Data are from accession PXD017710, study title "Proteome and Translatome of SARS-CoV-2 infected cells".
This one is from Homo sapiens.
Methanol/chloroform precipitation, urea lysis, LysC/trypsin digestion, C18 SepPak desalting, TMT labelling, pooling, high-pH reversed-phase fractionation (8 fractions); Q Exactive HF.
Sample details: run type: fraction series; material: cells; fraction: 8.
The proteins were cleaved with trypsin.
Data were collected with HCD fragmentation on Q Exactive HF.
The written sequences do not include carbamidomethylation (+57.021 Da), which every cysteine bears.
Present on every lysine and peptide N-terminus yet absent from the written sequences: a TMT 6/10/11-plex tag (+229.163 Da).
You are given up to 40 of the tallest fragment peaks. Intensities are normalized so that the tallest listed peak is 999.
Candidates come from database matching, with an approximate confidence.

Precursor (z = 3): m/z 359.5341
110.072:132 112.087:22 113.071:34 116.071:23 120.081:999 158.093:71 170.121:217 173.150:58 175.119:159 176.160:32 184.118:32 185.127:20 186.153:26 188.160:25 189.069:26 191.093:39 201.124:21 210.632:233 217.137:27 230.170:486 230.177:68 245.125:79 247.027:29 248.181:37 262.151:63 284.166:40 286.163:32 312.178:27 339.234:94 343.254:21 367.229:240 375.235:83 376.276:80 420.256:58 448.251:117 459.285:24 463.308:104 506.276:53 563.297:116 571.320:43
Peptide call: HFGMLSR - very strong, 99%
Elemental formula: C45[13C]4H78N13[15N]O11S | Precursor error: +0.5 ppm | Species: Homo sapiens
Assignments: 110.072 [immonium H], 112.087 [immonium R-NH3], 120.081 [immonium F], 158.093 [y1-NH3], 175.119 [y1], 184.118 [b1^2], 189.069 [GM internal], 201.124 [LS internal], 230.170 [whole tag], 245.125 [y2-NH3], 262.151 [y2], 286.163 [b3^2], 339.234 [a1], 367.229 [b1], 375.235 [y3], 506.276 [y4], 563.297 [y5], 571.320 [b3]